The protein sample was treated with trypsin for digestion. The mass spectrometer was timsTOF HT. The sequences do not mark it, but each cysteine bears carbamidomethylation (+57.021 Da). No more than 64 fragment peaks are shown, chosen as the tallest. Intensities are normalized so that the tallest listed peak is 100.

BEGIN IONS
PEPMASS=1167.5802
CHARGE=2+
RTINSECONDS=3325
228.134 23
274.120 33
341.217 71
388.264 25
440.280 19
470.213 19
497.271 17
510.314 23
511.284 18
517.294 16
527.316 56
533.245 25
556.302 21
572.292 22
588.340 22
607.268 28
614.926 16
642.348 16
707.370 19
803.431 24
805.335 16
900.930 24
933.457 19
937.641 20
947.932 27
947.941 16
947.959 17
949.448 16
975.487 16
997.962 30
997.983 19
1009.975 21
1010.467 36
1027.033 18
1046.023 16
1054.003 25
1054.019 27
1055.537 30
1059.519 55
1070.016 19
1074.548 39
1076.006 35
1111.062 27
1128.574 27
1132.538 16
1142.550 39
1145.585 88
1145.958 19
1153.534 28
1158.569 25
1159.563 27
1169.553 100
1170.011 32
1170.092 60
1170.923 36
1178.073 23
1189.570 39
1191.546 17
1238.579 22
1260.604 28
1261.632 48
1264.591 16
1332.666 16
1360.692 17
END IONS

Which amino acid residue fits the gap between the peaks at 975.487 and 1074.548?
Subtraction gives 99.061, which matches the residue mass of valine (V) (99.068).

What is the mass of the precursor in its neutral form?
Using (m/z − 1.00728) × 2, the mass is 2333.146 Da.

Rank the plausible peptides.
NILVSN(deam)GFEVAGEAENTAEAVAK
Match confidence: 95%
Competing matches: -

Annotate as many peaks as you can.
b2 = 228.134, b3 = 341.217, b4 = 440.280, y5 = 517.294, b5 = 527.316, y6 = 588.340, b6 = 642.348, y8 = 803.431, y19++ = 947.941, b9 = 975.487, y21++ = 1054.019, b10 = 1074.548, b11-NH3 = 1128.574, y11 = 1132.538, b11 = 1145.585, precursor-H2O++ = 1158.569, y12 = 1189.570, y13 = 1260.604

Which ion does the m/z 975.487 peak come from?
m/z 975.487 is labelled b9, which refers to the first 9 residues (NILVSNGFE), charge 1+.